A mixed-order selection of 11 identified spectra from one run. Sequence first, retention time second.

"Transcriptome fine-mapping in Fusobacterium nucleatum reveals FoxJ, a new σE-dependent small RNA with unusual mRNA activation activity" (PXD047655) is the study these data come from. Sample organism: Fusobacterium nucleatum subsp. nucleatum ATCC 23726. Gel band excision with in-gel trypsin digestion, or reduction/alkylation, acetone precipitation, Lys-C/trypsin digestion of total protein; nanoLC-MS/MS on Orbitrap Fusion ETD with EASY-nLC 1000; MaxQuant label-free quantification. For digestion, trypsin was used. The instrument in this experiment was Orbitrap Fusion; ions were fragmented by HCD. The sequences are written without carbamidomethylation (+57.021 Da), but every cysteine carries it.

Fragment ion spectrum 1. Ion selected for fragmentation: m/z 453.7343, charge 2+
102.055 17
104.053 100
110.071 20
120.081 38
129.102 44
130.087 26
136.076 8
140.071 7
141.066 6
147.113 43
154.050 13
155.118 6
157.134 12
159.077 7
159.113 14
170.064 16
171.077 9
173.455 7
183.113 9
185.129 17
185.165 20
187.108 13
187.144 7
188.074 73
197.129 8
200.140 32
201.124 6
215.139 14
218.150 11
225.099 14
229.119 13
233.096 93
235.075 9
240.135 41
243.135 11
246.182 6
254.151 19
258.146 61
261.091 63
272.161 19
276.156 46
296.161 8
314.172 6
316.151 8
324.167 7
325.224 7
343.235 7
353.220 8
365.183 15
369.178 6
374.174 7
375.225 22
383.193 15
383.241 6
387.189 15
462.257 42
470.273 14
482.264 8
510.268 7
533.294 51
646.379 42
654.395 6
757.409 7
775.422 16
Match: MEIASVEK [almost certain]
Fragment matches:
* 147.11 = y1
* 276.16 = y2
* 375.23 = y3
* 462.26 = y4
* 533.29 = y5
* 646.38 = y6
* 775.42 = y7
* 261.09 = b2
* 374.17 = b3
* 129.10 = y1-H2O
* 130.09 = y1-NH3
* 258.15 = y2-H2O
* 757.41 = y7-H2O
* 233.10 = a2
* 141.07 = internal-AS-H2O
* 157.13 = internal-IA-CO
* 159.08 = internal-AS
* 159.11 = internal-SV-CO
* 185.13 = internal-IA
* 187.11 = internal-SV
* 201.12 = internal-VE-CO
* 215.14 = internal-EI-CO
* 229.12 = internal-VE
* 243.14 = internal-EI
* 254.15 = internal-IAS-H2O
* 272.16 = internal-IAS
* 296.16 = internal-EIA-H2O
* 314.17 = internal-EIA
* 316.15 = internal-SVE
* 387.19 = internal-ASVE
* 102.06 = immonium E
* 104.05 = immonium M
RT (min): 50.4

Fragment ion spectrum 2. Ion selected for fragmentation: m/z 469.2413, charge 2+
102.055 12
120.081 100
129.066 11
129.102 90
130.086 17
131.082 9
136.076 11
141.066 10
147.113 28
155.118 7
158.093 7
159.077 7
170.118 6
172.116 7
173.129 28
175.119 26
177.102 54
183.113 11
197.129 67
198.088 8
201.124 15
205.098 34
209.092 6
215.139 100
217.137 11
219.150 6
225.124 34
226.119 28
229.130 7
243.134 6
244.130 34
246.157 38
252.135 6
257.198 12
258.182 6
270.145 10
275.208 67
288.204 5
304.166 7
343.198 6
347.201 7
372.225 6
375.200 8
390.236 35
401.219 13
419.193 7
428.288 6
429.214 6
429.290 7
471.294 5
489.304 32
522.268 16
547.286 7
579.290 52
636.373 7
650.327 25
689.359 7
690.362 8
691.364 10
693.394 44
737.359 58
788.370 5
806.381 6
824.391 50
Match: LSSAGFEAR [almost certain]
Fragment matches:
* 175.12 = y1
* 246.16 = y2
* 375.20 = y3
* 522.27 = y4
* 579.29 = y5
* 650.33 = y6
* 737.36 = y7
* 824.39 = y8
* 201.12 = b2
* 158.09 = y1-NH3
* 229.13 = y2-NH3
* 806.38 = y8-H2O
* 183.11 = b2-H2O
* 270.15 = b3-H2O
* 173.13 = a2
* 102.06 = immonium E
* 120.08 = immonium F
RT (min): 48.6

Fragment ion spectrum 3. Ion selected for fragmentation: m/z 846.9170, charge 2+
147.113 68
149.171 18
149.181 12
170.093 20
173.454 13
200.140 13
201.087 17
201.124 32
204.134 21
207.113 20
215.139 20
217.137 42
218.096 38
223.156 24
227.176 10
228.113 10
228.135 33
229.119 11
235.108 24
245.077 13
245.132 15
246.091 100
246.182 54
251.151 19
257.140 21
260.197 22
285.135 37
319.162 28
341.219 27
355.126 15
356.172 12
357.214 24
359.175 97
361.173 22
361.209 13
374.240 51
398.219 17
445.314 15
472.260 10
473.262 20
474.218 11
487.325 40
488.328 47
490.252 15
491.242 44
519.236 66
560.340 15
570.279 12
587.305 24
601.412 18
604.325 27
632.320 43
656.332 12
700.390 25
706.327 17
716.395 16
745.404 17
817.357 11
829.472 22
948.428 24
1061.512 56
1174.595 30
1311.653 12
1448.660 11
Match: YAFHILNQSEEDVK [almost certain]
Fragment matches:
* 147.11 = y1
* 246.18 = y2
* 361.21 = y3
* 490.25 = y4
* 706.33 = y6
* 948.43 = y8
* 1061.51 = y9
* 1174.60 = y10
* 1311.65 = y11
* 656.33 = y11^2
* 235.11 = b2
* 519.24 = b4
* 632.32 = b5
* 745.40 = b6
* 817.36 = y7-NH3
* 207.11 = a2
* 491.24 = a4
* 604.33 = a5
* 341.22 = internal-ILN
* 356.17 = internal-AFH
* 398.22 = internal-FHI
RT (min): 74.7

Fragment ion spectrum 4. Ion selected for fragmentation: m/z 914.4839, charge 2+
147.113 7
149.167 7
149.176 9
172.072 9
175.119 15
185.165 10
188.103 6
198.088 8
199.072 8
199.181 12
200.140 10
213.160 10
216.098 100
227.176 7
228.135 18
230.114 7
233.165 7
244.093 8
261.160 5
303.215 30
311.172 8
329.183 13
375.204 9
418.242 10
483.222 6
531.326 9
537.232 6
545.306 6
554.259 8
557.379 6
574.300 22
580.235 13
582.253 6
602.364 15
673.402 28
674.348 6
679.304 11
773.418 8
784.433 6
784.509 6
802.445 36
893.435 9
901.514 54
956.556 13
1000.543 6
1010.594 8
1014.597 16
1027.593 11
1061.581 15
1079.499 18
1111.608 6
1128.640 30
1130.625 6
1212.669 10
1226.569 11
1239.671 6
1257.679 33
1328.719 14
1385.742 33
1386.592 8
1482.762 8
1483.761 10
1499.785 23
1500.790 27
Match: TNINGAENIVEAAIDRK [almost certain]
Fragment matches:
* 147.11 = y1
* 303.22 = y2
* 418.24 = y3
* 531.33 = y4
* 602.36 = y5
* 673.40 = y6
* 802.45 = y7
* 901.51 = y8
* 1014.60 = y9
* 1128.64 = y10
* 1257.68 = y11
* 1328.72 = y12
* 1385.74 = y13
* 1499.79 = y14
* 216.10 = b2
* 329.18 = b3
* 784.43 = y7-H2O
* 1111.61 = y10-NH3
* 1239.67 = y11-H2O
* 1482.76 = y14-NH3
* 198.09 = b2-H2O
* 199.07 = b2-NH3
* 311.17 = b3-H2O
* 483.22 = b5-NH3
* 554.26 = b6-NH3
* 188.10 = a2
* 172.07 = internal-NG
* 185.17 = internal-IV-CO
* 200.14 = internal-NI-CO
* 213.16 = internal-IV
* 228.14 = internal-NI
* 244.09 = internal-EN
* 1483.76 = y14-NH3 13C
* 1500.79 = y14 13C
RT (min): 95.0

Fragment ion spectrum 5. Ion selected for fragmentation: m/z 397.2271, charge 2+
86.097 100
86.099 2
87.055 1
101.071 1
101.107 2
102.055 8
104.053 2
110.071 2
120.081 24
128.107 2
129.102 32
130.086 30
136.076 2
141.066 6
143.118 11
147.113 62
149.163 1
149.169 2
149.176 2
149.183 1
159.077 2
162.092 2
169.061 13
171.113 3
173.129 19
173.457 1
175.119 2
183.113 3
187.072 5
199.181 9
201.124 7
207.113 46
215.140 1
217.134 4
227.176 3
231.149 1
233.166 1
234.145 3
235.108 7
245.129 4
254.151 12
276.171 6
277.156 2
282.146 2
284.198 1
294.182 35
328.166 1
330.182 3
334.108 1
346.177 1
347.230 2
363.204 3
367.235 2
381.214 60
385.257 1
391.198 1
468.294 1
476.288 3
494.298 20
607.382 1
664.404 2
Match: EGIISFK [almost certain]
Fragment matches:
* 147.11 = y1
* 294.18 = y2
* 381.21 = y3
* 494.30 = y4
* 607.38 = y5
* 664.40 = y6
* 187.07 = b2
* 129.10 = y1-H2O
* 130.09 = y1-NH3
* 276.17 = y2-H2O
* 277.16 = y2-NH3
* 363.20 = y3-H2O
* 476.29 = y4-H2O
* 169.06 = b2-H2O
* 282.15 = b3-H2O
* 102.06 = a1
* 159.08 = a2
* 143.12 = internal-GI-CO
* 171.11 = internal-GI
* 173.13 = internal-IS-CO
* 183.11 = internal-IS-H2O
* 199.18 = internal-II-CO
* 201.12 = internal-IS
* 207.11 = internal-SF-CO
* 227.18 = internal-II
* 235.11 = internal-SF
* 284.20 = internal-GII
* 86.10 = immonium L/I
* 101.11 = immonium K
* 120.08 = immonium F
RT (min): 70.0

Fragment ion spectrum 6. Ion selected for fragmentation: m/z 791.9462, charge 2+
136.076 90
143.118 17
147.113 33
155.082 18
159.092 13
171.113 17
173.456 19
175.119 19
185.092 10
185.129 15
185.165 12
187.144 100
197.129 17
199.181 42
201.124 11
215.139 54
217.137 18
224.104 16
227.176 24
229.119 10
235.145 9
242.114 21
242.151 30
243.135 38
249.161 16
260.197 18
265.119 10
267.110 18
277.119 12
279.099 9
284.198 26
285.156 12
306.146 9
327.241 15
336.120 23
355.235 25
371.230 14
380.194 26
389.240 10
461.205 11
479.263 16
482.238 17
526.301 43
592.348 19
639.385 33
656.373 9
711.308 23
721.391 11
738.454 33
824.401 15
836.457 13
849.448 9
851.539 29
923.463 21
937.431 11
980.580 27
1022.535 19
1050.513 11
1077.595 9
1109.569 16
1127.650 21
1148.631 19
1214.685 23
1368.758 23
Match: TLGPSFEIVLHEIK [almost certain]
Fragment matches:
* 147.11 = y1
* 260.20 = y2
* 389.24 = y3
* 526.30 = y4
* 639.39 = y5
* 738.45 = y6
* 851.54 = y7
* 980.58 = y8
* 1127.65 = y9
* 1214.69 = y10
* 656.37 = y11^2
* 1368.76 = y12
* 215.14 = b2
* 371.23 = y3-H2O
* 197.13 = b2-H2O
* 187.14 = a2
* 224.10 = internal-GPS-H2O
* 242.11 = internal-GPS
* 380.19 = internal-LHE
* 461.21 = internal-PSFE
* 479.26 = internal-VLHE
RT (min): 108.1

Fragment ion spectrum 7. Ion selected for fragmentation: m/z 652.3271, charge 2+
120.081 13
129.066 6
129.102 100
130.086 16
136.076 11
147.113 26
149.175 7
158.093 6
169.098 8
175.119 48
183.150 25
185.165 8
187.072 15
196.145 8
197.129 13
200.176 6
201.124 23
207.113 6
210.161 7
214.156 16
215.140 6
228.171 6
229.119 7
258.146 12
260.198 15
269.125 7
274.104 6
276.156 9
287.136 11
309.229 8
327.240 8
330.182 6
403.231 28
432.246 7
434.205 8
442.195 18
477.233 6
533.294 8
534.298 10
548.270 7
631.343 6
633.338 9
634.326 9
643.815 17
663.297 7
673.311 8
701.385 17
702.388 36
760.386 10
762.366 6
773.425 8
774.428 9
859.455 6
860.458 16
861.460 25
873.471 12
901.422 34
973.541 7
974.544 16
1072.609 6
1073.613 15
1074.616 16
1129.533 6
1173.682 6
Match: NCRIEIDVER [almost certain]
Fragment matches:
* 175.12 = y1
* 403.23 = y3
* 631.34 = y5
* 760.39 = y6
* 873.47 = y7
* 673.31 = b5
* 901.42 = b7
* 1129.53 = b9
* 158.09 = y1-NH3
* 287.14 = y2-NH3
* 643.82 = p-NH3^2
RT (min): 58.1

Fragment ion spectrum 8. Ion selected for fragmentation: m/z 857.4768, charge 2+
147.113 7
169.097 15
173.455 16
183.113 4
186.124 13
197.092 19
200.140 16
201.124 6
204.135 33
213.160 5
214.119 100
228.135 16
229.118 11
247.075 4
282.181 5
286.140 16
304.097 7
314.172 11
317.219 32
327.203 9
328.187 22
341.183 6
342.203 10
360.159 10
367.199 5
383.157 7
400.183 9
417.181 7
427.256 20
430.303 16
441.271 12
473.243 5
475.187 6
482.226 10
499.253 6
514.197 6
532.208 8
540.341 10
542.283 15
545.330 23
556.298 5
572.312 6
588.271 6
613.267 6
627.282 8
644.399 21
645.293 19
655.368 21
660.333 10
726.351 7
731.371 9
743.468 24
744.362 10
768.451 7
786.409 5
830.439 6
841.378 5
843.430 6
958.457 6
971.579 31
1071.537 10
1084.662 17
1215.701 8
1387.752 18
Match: VNLGDMLDIVVDIIGK [almost certain]
Fragment matches:
* 147.11 = y1
* 204.14 = y2
* 317.22 = y3
* 430.30 = y4
* 545.33 = y5
* 644.40 = y6
* 743.47 = y7
* 971.58 = y9
* 1084.66 = y10
* 1215.70 = y11
* 1387.75 = y13
* 214.12 = b2
* 327.20 = b3
* 499.25 = b5
* 197.09 = b2-NH3
* 367.20 = b4-NH3
* 482.23 = b5-NH3
* 613.27 = b6-NH3
* 726.35 = b7-NH3
* 841.38 = b8-NH3
* 186.12 = a2
* 201.12 = internal-LD-CO
* 213.16 = internal-IV
* 229.12 = internal-LD
* 247.08 = internal-DM
* 286.14 = internal-LGD
* 304.10 = internal-GDM
* 314.17 = internal-VVD
* 328.19 = internal-DIV
* 342.20 = internal-LDI
* 360.16 = internal-DML
* 400.18 = internal-NLGD
* 417.18 = internal-LGDM
* 427.26 = internal-DIVV
* 441.27 = internal-LDIV
* 473.24 = internal-MLDI
* 475.19 = internal-DMLD
Probably co-isolated: LNAEVNTTVELTEVLLVAGGDNAVK (3+, m/z 857.13): b2 228.14, y7 660.33, y8 731.37, y9 830.44, b10 1071.54
RT (min): 134.7

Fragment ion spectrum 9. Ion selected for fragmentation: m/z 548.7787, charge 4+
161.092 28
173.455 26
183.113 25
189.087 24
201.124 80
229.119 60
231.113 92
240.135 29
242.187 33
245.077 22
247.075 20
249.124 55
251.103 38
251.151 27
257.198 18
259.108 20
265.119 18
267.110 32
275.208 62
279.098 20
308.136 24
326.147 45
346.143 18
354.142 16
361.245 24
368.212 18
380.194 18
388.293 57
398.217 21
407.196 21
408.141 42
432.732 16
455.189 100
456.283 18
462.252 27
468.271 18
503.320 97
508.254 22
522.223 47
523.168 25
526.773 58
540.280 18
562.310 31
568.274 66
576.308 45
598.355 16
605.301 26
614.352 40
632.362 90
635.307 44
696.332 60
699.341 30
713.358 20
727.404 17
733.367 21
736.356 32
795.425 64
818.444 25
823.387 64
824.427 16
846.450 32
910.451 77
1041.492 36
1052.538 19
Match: TSHEIQKVEVMDYEDLKK [almost certain]
Fragment matches:
* 275.21 = y2
* 388.29 = y3
* 503.32 = y4
* 632.36 = y5
* 795.43 = y6
* 398.22 = y6^2
* 910.45 = y7
* 1041.49 = y8
* 635.31 = y10^2
* 189.09 = b2
* 326.15 = b3
* 455.19 = b4
* 568.27 = b5
* 696.33 = b6
* 824.43 = b7
* 462.25 = b8^2
* 1052.54 = b9
* 526.77 = b9^2
* 576.31 = b10^2
* 699.34 = b12^2
* 257.20 = y2-H2O
* 614.35 = y5-H2O
* 308.14 = b3-H2O
* 161.09 = a2
* 540.28 = a5
* 201.12 = internal-VE-CO
* 229.12 = internal-VE
* 242.19 = internal-LK
* 245.08 = internal-ED
* 247.08 = internal-MD
* 251.10 = internal-DY-CO
* 267.11 = internal-HE
* 279.10 = internal-DY
* 346.14 = internal-VMD
* 354.14 = internal-SHE
* 380.19 = internal-HEI
* 408.14 = internal-DYE
* 456.28 = internal-KVEV
* 508.25 = internal-HEIQ
* 523.17 = internal-DYED
RT (min): 64.6

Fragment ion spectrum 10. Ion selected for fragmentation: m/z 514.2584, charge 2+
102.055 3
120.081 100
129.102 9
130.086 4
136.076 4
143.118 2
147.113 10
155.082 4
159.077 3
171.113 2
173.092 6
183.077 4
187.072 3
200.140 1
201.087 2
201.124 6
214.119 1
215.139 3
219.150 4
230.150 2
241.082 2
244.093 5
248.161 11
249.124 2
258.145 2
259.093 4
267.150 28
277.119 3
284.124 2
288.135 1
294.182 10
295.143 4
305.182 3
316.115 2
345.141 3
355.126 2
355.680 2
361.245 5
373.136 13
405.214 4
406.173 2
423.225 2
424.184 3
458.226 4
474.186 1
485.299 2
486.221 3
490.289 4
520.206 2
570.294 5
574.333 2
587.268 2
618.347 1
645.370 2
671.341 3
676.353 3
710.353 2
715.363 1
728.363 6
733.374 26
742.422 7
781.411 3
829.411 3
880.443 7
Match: FFGGEEITK [almost certain]
Fragment matches:
* 147.11 = y1
* 248.16 = y2
* 361.25 = y3
* 490.29 = y4
* 676.35 = y6
* 733.37 = y7
* 880.44 = y8
* 295.14 = b2
* 129.10 = y1-H2O
* 130.09 = y1-NH3
* 230.15 = y2-H2O
* 715.36 = y7-H2O
* 267.15 = a2
* 159.08 = internal-GE-CO
* 187.07 = internal-GE
* 215.14 = internal-IT
* 241.08 = internal-EE-H2O
* 244.09 = internal-GGE
* 259.09 = internal-EE
* 316.12 = internal-GEE
* 373.14 = internal-GGEE
* 102.06 = immonium E
* 120.08 = immonium F
Probably co-isolated: EATGTFEFK (2+, m/z 515.25): b2 201.09, y2 294.18, y3 423.23, y4 570.29, y5 671.34, y6 728.36, y7 829.41
RT (min): 64.3

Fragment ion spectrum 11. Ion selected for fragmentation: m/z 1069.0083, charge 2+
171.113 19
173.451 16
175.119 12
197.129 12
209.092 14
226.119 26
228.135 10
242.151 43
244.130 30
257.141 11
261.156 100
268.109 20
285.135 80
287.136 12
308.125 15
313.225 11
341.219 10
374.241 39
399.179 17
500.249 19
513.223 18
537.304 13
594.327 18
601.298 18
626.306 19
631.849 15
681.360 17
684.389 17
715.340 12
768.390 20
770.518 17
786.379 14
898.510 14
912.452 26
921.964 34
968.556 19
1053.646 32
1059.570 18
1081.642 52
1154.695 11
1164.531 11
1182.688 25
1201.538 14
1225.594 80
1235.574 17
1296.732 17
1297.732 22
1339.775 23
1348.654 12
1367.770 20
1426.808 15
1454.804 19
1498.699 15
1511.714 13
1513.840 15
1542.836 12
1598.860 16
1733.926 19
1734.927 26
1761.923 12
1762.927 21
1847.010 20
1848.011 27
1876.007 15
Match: FHNNLYLATNYANTHTDK [almost certain]
Fragment matches:
* 500.25 = y4
* 601.30 = y5
* 715.34 = y6
* 786.38 = y7
* 1164.53 = y10
* 1235.57 = y11
* 1348.65 = y12
* 1511.71 = y13
* 285.14 = b2
* 399.18 = b3
* 513.22 = b4
* 626.31 = b5
* 244.13 = y2-H2O
* 257.14 = a2
* 287.14 = internal-ATN
RT (min): 65.8